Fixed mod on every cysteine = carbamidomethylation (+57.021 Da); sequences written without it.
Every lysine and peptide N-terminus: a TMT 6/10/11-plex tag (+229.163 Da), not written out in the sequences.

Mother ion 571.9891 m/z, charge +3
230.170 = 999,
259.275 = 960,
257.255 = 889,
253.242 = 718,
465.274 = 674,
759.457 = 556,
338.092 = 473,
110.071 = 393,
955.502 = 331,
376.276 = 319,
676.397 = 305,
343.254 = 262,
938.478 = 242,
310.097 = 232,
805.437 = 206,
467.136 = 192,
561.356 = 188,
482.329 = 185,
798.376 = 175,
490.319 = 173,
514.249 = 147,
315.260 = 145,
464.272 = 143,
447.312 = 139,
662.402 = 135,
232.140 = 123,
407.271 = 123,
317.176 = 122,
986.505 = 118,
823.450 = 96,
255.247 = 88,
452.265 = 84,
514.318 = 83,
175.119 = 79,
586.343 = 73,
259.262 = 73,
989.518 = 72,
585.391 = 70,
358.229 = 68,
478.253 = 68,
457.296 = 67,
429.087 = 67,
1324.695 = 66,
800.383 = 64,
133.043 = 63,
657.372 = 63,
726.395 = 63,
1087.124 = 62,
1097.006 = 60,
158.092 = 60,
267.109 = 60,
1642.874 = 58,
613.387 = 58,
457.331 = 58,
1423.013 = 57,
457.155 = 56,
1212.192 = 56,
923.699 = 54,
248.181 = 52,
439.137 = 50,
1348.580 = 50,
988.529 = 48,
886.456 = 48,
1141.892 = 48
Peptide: IRPEDDPTNAK
Reliability: 0.99
Lower-ranked matches: -
PTMs: only the fixed ones; Molecular formula: C68[13C]8H126N18[15N]2O24; Theoretical neutral mass: 1712.9463 Da; Mass error: -0.5 ppm; Intensity explained: 32%; Cleavages seen: 7 of 10; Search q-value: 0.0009; Protein match: Glutamate receptor, ionotropic, invertebrate (MGAL_10B009685, A0A8B6G384); Position in protein: 175-185; Precursor neutral mass: 1712.945 Da
Fragment matches: y1 (376.28), y2 (447.31), y3 (561.36), y4 (662.40), y5 (759.46), y7 (989.52), b1 (343.25), b6 (955.50), b6++ (478.25), b2-NH3 (482.33), b5-NH3 (823.45), b6-NH3 (938.48), a1 (315.26), internal PEDD (457.16), whole tag (230.17)

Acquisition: This sample is of Mytilus galloprovincialis origin. Sample details: run type: fraction series; material: gills; mixed conditions: control, solvent control (acetone) and TDCPP 10 µg/L at 7 and 28 days; extract: high pH reversed-phase peptide fraction; fraction: fraction 3. The protease here was trypsin. Analysis was carried out on LTQ Orbitrap Elite.